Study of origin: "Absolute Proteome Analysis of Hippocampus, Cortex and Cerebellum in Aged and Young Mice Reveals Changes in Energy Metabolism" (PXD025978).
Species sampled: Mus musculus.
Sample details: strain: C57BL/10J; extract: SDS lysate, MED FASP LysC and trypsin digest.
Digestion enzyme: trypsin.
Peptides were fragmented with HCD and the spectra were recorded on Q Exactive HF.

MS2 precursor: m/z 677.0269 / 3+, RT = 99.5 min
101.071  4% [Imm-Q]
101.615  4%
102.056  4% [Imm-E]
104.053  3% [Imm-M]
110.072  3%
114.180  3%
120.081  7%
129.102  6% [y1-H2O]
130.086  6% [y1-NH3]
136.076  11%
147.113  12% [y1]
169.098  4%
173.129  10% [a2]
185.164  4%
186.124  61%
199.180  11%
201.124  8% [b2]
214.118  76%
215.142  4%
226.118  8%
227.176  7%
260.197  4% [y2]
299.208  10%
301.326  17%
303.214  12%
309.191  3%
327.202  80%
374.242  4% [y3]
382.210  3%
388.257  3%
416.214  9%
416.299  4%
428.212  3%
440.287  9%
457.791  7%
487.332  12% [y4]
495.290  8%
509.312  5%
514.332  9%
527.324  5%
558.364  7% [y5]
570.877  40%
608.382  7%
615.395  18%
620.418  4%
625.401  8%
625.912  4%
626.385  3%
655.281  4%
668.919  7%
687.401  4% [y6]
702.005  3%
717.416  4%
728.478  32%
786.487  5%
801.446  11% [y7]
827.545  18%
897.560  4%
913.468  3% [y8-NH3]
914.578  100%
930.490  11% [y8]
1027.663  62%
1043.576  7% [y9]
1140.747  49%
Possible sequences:
#1 LSPQMTQSLLENEALNLK (confidence 90%)
Mods: none; Calculated mass: 2028.0561 Da; Precursor error: +1.3 ppm; Bond coverage: 10 of 17; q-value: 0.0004
Likely also present: NVLISVLQAIRK/2 at m/z 677.43, with b2 214.12 | y2 303.21 | b3 327.20 | y3 416.30 | b4 440.29 | b5 527.32 | y5 615.40 | b6 626.39 | y6 728.48 | y7 827.55 | y8 914.58 | y9 1027.66 | y10 1140.75